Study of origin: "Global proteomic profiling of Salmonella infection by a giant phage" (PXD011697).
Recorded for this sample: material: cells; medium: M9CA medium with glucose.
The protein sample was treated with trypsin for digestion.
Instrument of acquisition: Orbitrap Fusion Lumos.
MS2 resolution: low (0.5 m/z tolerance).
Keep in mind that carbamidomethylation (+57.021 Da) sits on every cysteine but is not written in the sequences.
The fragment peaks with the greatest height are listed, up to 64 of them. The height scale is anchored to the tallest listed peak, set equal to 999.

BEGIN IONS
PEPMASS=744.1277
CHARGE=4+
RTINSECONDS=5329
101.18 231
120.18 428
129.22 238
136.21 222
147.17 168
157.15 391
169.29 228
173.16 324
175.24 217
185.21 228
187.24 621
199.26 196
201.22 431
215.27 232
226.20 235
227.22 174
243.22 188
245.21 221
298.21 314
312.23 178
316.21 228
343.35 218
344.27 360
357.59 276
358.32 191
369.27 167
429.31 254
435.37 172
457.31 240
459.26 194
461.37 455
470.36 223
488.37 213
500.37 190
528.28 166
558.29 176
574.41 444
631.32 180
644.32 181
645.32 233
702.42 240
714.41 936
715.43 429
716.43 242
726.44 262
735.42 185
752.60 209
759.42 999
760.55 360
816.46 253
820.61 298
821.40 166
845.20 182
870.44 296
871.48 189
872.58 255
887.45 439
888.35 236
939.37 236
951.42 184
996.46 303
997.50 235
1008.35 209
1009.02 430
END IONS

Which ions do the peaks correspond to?
y1+ = 147.17 | y4+ = 461.37 | y5+ = 574.41 | y6+ = 702.42 | y7+ = 759.42 | y8+ = 887.45 | b2+ = 201.22 | b3+ = 316.21 | b4+ = 429.31 | b5+ = 558.29 | b13++ = 752.60 | b14++ = 816.46 | y2-NH3+ = 243.22 | b3-H2O+ = 298.21 | a2+ = 173.16 | immonium F = 120.18 | y7+ 13C = 760.55 | y8+ 13C = 888.35

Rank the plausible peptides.
VTDLENQGKDFQQQIDNLQGQINSLK, 0.99

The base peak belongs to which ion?
Peak at m/z 759.42, assigned y7+: the last 7 residues (GQINSLK), charge 1+.

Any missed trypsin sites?
The sequence shows 1: after K9.

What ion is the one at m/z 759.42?
m/z 759.42 is labelled y7+, which refers to the last 7 residues (GQINSLK), charge 1+.